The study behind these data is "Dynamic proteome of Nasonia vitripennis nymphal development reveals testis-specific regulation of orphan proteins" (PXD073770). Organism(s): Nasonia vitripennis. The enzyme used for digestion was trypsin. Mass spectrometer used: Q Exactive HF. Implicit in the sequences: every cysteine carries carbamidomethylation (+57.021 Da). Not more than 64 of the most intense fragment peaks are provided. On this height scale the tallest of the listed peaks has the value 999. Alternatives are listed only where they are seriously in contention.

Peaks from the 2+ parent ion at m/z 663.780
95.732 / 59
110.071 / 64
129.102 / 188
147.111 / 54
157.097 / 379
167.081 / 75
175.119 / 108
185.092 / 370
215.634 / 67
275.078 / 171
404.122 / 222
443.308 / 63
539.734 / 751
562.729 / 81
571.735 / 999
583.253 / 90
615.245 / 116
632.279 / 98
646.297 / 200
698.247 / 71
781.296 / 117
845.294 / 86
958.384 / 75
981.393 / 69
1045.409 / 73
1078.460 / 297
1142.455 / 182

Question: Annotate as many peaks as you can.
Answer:
y1 +R: 175.119
y5: 698.247
y6 +M[Oxidation]: 845.294
y7 +L: 958.384
y8 +S: 1045.409
y9 +P: 1142.455
y9^2+: 571.735
y10^2+ +S: 615.245
b2 +PS: 185.092
y6-CH4SO: 781.296
y9-CH4SO: 1078.460
y9-CH4SO^2+: 539.734
y9-H2O^2+: 562.729
y10-CH4SO^2+: 583.253
b2-H2O: 167.081
a2: 157.097

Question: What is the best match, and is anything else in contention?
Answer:
1. PSPSLM[Oxidation]EM[Oxidation]CSR, probability 0.99